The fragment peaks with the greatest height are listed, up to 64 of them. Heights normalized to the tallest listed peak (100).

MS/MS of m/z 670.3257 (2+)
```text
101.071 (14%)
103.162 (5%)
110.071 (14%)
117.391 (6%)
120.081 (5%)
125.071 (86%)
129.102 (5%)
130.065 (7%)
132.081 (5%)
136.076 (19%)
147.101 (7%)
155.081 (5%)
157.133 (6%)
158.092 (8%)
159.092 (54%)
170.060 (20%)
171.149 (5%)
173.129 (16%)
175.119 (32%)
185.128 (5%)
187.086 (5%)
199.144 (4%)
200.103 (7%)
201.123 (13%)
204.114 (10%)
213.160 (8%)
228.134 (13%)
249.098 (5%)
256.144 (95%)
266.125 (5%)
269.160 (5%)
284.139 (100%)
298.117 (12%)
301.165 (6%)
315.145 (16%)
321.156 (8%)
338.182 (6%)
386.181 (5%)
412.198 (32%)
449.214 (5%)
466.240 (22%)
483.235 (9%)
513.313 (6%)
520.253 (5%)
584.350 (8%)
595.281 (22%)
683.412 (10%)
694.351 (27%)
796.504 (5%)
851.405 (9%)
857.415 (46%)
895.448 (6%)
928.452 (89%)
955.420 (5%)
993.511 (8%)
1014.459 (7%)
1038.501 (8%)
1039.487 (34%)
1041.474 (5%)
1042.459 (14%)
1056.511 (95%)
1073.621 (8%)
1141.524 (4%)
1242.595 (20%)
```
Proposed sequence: PWQAYVEQYR
Confidence in the match: near certain, 99%
Mods: none
Calculated monoisotopic mass: 1338.6357 Da
Source protein: Tyrosine specific protein phosphatases domain-containing protein (CHLRE_07g325724v5, A0A2K3DJD8)
Location: 75-84
Precursor neutral mass: 1338.637 Da
What each peak is: 175.119 is y1; 338.182 is y2; 466.240 is y3; 595.281 is y4; 694.351 is y5; 857.415 is y6; 928.452 is y7; 1056.511 is y8; 1242.595 is y9; 284.139 is b2; 412.198 is b3; 483.235 is b4; 158.092 is y1-NH3; 321.156 is y2-NH3; 449.214 is y3-NH3; 1038.501 is y8-H2O; 1039.487 is y8-NH3; 256.144 is a2; 200.103 is int(QA); 315.145 is int(WQ); 386.181 is int(WQA); 101.071 is Imm-Q; 136.076 is Imm-Y; 159.092 is Imm-W

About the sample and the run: The sample is from Chlamydomonas reinhardtii. Sample conditions: strain: 21gr (CC-1690, mt+); genotype: wild type; material: cilia. Proteins were subjected to digestion with trypsin. MS2 spectra: HCD, acquired on Q Exactive HF.